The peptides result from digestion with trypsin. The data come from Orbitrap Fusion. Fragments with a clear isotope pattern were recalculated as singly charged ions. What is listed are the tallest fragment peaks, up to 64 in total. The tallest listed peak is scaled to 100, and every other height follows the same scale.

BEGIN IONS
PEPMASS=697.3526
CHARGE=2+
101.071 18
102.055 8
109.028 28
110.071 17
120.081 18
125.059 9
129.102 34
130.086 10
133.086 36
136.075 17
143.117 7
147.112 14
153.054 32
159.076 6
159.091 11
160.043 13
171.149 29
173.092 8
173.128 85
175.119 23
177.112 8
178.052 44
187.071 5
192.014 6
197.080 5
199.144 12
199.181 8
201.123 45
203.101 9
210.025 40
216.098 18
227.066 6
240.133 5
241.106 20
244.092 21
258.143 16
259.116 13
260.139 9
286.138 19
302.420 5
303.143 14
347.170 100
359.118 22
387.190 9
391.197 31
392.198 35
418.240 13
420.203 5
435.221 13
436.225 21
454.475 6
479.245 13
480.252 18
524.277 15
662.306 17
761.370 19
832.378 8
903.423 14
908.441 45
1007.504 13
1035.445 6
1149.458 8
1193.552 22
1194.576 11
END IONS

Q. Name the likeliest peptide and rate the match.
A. TVGEVFVEDSGVR 0.99

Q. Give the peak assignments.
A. 175.119 is y1 +R, 418.240 is y4 +SGV, 662.306 is y6 +ED, 761.370 is y7 +V, 908.441 is y8 +F, 1007.504 is y9 +V, 1193.552 is y11 +GE, 201.123 is b2 +TV, 258.143 is b3 +G, 387.190 is b4 +E, 240.133 is b3-18, 173.128 is a2, 286.138 is int. VGE, 102.055 is imm. E, 120.081 is imm. F

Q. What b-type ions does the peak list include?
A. b2, b3 and b4.

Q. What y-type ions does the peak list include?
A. y1, y4, y6, y7, y8, y9 and y11.

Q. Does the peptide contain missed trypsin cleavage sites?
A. None present.

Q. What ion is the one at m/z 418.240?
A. m/z 418.240 is labelled y4, which refers to the last 4 residues (SGVR), charge 1+.